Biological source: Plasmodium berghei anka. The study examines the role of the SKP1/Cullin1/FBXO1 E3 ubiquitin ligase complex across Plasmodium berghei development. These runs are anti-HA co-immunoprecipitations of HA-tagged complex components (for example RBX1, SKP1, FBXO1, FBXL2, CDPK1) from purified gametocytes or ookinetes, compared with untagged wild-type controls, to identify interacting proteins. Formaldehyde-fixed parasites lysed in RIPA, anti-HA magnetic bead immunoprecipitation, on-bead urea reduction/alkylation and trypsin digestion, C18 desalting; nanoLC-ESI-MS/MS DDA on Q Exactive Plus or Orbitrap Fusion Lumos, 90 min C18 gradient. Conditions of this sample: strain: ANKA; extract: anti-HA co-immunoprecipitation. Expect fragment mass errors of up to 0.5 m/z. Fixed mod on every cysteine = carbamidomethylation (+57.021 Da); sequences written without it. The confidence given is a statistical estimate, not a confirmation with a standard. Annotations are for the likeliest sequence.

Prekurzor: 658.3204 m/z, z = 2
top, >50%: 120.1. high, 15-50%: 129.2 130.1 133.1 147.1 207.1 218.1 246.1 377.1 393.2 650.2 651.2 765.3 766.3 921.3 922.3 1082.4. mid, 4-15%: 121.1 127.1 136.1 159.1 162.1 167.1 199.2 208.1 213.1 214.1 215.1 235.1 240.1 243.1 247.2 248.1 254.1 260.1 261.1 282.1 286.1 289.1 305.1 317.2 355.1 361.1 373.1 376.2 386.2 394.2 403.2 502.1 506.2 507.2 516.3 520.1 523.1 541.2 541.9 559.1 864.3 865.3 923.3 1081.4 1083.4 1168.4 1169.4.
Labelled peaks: 765.3 y7 | 921.3 y9 | 207.1 a2 | 650.2 y6 | 147.1 y1 | 393.2 y3 | 377.1 b3-H2O | 246.1 y2 | 235.1 b2 | 864.3 y8 | 1081.4 y10 | 1169.4 b11 | 506.2 y4 | 376.2 y3-NH3 | 1168.4 y11 | 523.1 a5 | 541.2 y10++
First choice: FSCGVDGSLFVK
Match confidence: 99%
Modifications: only the fixed ones
Calculated mass: 1314.6278 Da
Explained intensity: 33%
Backbone bonds with an ion: 10 of 11
Observed mass: 1314.626 Da